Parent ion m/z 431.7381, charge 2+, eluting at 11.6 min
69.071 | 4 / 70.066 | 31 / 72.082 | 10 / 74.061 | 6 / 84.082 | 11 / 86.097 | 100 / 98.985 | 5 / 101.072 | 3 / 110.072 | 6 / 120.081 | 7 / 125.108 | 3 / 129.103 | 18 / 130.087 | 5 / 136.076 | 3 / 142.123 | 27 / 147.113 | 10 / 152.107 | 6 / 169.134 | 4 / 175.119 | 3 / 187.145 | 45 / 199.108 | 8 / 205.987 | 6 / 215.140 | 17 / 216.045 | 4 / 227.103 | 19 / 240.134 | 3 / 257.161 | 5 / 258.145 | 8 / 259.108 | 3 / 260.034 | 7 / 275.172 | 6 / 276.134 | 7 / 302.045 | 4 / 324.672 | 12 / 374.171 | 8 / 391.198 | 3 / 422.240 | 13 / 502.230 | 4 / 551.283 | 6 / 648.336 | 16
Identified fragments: 70.066 imm. P | 74.061 imm. T | 84.082 imm. K-NH3 | 86.097 imm. L/I | 101.072 imm. Q | 120.081 imm. F | 129.103 y1-H2O | 130.087 y1-NH3 | 147.113 y1 | 187.145 a2 | 199.108 internal-TP | 215.140 b2 | 227.103 internal-PE | 257.161 y2-H2O | 258.145 y2-NH3 | 275.172 y2 | 276.134 internal-FQ | 324.672 y5^2+ | 374.171 internal-PEF | 422.240 y3 | 502.230 internal-PEFQ | 551.283 y4 | 648.336 y5
First choice: ITPEFQK 0.99
Precursor mass error: +2.3 ppm
Bond coverage: 5 of 6
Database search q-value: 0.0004
Measured neutral mass: 861.462 Da
Stretches of unproven order: I1-T2

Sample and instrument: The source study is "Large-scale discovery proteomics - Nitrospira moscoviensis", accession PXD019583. The sample was obtained from Nitrospira moscoviensis. Recorded for this sample: strain: M-1; genome: NZ_CP011801.1; material: cells; medium: NOB mineral salts medium with nitrite; setting: membrane bioreactor, steady state; extract: membrane protein fraction (DDM solubilised). Proteins were proteolysed with trypsin. Run on Q Exactive.